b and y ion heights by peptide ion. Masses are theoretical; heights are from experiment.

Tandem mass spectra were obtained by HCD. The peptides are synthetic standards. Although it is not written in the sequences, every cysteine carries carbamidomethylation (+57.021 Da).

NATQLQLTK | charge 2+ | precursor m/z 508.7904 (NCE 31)
147.113 23 y1
186.087 37 b2
248.160 24 y2
287.135 6 b3
361.245 25 y3
365.727 1 y6(2+)
415.194 1 b4
416.250 22 y7(2+)
489.303 19 y4
602.387 54 y5
730.446 49 y6
831.493 100 y7
902.531 10 y8

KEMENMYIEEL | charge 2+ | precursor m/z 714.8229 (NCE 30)
132.102 100 y1
258.145 6 b2
261.145 29 y2
382.159 6 b6(2+)
389.185 8 b3
390.187 19 y3
463.691 15 b7(2+)
503.271 6 y4
518.228 10 b4
520.233 6 b8(2+)
584.754 4 b9(2+)
632.271 15 b5
666.334 4 y5
763.311 69 b6
926.375 92 b7
1039.459 77 b8
1040.460 29 y8
1168.501 60 b9
1297.544 12 b10

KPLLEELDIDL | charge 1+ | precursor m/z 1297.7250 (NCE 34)
226.155 15 b2
247.129 2 y2
339.239 29 b3
452.323 45 b4
581.366 43 b5
710.408 51 b6
823.492 59 b7
938.519 100 b8
959.493 2 y8
1051.603 46 b9
1072.577 1 y9
1166.630 33 b10
1169.630 3 y10

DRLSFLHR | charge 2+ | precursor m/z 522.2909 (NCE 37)
175.119 100 y1
272.135 11 b2
312.178 13 y2
330.185 4 y5(2+)
385.219 1 b3
386.727 3 y6(2+)
425.262 8 y3
464.777 90 y7(2+)
472.251 3 b4
572.330 13 y4
619.320 15 b5
659.362 40 y5
732.404 36 b6
772.446 34 y6
869.463 20 b7

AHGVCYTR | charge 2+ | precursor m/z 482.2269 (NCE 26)
175.119 3 y1
209.103 58 b2
266.125 8 b3
276.167 1 y2
365.193 3 b4
446.708 56 y7(2+)
599.261 9 y4
698.329 8 y5
755.350 100 y6

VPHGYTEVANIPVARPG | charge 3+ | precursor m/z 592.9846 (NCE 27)
173.092 3 y2
197.128 2 b2
298.679 33 y6(2+)
355.221 1 y7(2+)
392.685 1 b7(2+)
400.230 6 y4
442.219 3 b8(2+)
477.738 4 b9(2+)
499.299 8 y5
534.759 9 b10(2+)
591.301 4 b11(2+)
596.352 100 y6
709.436 2 y7
784.362 6 b7
823.478 3 y8
883.431 7 b8
954.468 7 b9
1068.511 24 b10
1181.595 6 b11

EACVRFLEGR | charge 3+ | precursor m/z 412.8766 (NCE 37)
175.119 47 y1
201.087 2 b2
232.140 100 y2
361.183 66 y3
389.222 56 y6(2+)
438.756 71 y7(2+)
474.267 37 y4
518.771 64 y8(2+)
554.290 17 y9(2+)
621.336 60 y5
876.440 3 b7

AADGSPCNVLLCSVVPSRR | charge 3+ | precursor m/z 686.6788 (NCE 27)
143.081 6 b2
258.108 3 b3
402.162 4 b5
593.840 3 y10(2+)
643.374 2 y11(2+)
700.396 4 y12(2+)
780.411 6 y13(2+)
828.937 100 y14(2+)
872.453 11 y15(2+)
900.964 23 y16(2+)
958.477 35 y17(2+)
993.996 2 y18(2+)

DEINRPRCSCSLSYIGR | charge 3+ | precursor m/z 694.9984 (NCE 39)
175.119 100 y1
232.140 19 y2
245.077 88 b2
345.224 18 y3
358.161 9 b3
441.233 11 b7(2+)
508.288 25 y4
595.320 81 y5
628.305 17 b5
688.296 14 b11(2+)
708.404 33 y6
728.345 66 y12(2+)
744.838 10 b12(2+)
788.354 40 b13(2+)
795.436 35 y7
869.885 17 b14(2+)
955.467 29 y8
1042.499 18 y9
1202.529 13 y10

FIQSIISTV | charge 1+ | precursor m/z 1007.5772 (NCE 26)
219.134 2 y2
261.160 18 b2
306.166 4 y3
389.218 69 b3
419.250 4 y4
476.250 82 b4
532.334 4 y5
589.334 100 b5
619.366 4 y6
702.419 71 b6
747.425 8 y7
789.451 16 b7
890.498 6 b8

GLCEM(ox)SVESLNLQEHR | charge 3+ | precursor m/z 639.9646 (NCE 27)
171.113 30 b2
175.119 12 y1
312.178 13 y2
331.143 25 b3
341.685 3 y5(2+)
398.707 7 y6(2+)
441.220 18 y3
455.249 2 y7(2+)
460.186 2 b4
498.765 11 y8(2+)
563.286 16 y9(2+)
569.279 26 y4
607.221 2 b5
612.820 9 y10(2+)
656.336 43 y11(2+)
682.363 16 y5
729.854 47 y12(2+)
794.375 64 y13(2+)
796.406 29 y6
874.391 100 y14(2+)
909.490 8 y7
996.522 20 y8
1125.565 21 y9
1224.633 3 y10
1311.665 7 y11

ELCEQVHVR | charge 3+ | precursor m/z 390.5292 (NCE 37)
175.119 100 y1
206.127 32 y3(2+)
255.661 9 y4(2+)
274.187 53 y2
411.246 93 y3
510.315 50 y4
638.373 37 y5
767.416 20 y6